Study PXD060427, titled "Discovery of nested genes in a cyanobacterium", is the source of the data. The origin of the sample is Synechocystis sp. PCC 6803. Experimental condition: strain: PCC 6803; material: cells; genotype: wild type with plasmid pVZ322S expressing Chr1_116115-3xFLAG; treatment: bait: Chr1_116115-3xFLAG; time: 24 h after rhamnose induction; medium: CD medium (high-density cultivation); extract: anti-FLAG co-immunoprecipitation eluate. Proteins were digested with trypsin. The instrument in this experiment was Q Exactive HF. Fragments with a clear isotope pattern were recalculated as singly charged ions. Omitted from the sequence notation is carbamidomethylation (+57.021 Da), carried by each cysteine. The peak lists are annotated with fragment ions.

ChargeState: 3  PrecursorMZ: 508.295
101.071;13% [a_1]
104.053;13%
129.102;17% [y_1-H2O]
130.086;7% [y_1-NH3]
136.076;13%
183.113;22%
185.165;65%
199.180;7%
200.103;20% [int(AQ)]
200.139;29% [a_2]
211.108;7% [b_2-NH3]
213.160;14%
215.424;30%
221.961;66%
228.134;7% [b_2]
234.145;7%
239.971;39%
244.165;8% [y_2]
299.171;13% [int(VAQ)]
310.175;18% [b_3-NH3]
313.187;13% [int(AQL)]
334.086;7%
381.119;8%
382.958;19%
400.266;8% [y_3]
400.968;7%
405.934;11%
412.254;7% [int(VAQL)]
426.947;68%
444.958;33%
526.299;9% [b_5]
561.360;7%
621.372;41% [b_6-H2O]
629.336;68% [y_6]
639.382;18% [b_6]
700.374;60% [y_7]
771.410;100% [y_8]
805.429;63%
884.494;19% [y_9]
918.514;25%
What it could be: {"QVVAQLIAAGGDRPK": 0.99}
PTMs: none
Chemical formula: C66H115N21O20
Calculated monoisotopic mass: 1521.8627 Da
Explained intensity: 48%
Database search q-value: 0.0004
Source protein: GDP-L-fucose synthase (fcl, P72585)
Position in protein: 21-35
Species: Synechocystis sp.
Order not fixed by the main ion series: Q1-V2, V3-Q5, G10-D12, P14-K15